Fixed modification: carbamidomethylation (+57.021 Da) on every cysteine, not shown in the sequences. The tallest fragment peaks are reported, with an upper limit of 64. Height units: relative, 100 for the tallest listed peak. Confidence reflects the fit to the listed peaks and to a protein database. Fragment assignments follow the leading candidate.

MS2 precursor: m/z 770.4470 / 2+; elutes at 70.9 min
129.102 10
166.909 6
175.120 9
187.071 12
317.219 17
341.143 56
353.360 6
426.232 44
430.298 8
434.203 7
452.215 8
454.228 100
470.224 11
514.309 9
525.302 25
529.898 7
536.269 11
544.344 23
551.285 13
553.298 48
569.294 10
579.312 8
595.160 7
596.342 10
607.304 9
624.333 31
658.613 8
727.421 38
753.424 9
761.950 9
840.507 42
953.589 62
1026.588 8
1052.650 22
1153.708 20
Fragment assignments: y7 = 727.421, y8 +I = 840.507, y9 +I = 953.589, y10 +V = 1052.650, y11 +T = 1153.708, b2 +EG = 187.071, b10 = 1026.588, y1-H2O = 129.102, b5-H2O = 470.224, b6-H2O = 569.294
Best match: EGLSTVIIGRPNVGK - very strong, 99%
PTMs: none; Formula: C67H118N20O21; Calculated monoisotopic mass: 1538.8780 Da; Mass error: +0.9 ppm; Share of listed intensity explained: 32%; Organism: Bacillus atrophaeus; Neutral mass: 1538.879 Da; Stretches of unproven order: E1-G2, L3-S4, G9-R10, P11-K15

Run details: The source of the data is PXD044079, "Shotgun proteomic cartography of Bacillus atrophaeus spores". In terms of species, the sample is from Bacillus atrophaeus ATCC 9372. Experimental condition: strain: ATCC 9372; material: spores; extract: SDS-PAGE single band, trypsin digest. Digestion: trypsin. Recorded on Q Exactive HF.